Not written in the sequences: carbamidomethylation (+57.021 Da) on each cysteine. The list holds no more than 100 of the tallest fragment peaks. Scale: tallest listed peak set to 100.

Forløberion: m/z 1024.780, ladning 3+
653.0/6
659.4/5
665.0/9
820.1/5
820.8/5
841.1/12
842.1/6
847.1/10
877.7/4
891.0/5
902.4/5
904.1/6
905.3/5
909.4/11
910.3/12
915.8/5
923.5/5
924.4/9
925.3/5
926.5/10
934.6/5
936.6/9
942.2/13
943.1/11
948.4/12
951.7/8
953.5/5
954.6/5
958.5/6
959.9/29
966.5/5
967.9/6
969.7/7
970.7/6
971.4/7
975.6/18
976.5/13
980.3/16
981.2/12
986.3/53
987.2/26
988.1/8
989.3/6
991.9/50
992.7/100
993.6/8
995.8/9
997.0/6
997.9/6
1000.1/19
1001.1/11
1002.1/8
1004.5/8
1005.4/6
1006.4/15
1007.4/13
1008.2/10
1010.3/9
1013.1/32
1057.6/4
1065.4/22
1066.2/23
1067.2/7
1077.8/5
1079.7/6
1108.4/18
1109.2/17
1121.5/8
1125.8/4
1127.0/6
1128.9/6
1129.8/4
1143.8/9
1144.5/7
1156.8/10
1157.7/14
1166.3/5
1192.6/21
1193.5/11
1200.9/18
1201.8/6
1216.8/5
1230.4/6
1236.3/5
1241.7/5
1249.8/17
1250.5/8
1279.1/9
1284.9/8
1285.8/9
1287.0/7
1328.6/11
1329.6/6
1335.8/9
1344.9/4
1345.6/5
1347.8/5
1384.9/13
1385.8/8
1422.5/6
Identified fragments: {"y6": 659.4, "y8": 934.6, "y21++": 1192.6, "y22++": 1249.8, "y24++": 1335.8, "y26+++": 948.4, "b19++": 1013.1, "b21++ or y21-H3PO4++": 1143.8, "prec-H3PO4+++": 991.9}
Ranked matches:
- TEDGTANAGS[Phospho]DYEFTEGTVIFKPGETQK (70%)
- TEDGTANAGSDY[Phospho]EFTEGTVIFKPGETQK (5%)
- TEDGTANAGSDYEFT[Phospho]EGTVIFKPGETQK (5%)
- TEDGTANAGSDYEFTEGT[Phospho]VIFKPGETQK (5%)
These differ only in where the modification sits.

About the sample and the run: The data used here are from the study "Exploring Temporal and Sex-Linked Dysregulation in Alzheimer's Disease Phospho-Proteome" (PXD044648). Species of origin: Mus musculus. Conditions of this sample: material: hippocampus; time: 9 months of age; extract: TiO2-enriched phosphopeptides. Protease: trypsin. MS instrument: LTQ Orbitrap Elite | fragmentation: CID. The fragment scans are low resolution (about ±0.5 m/z).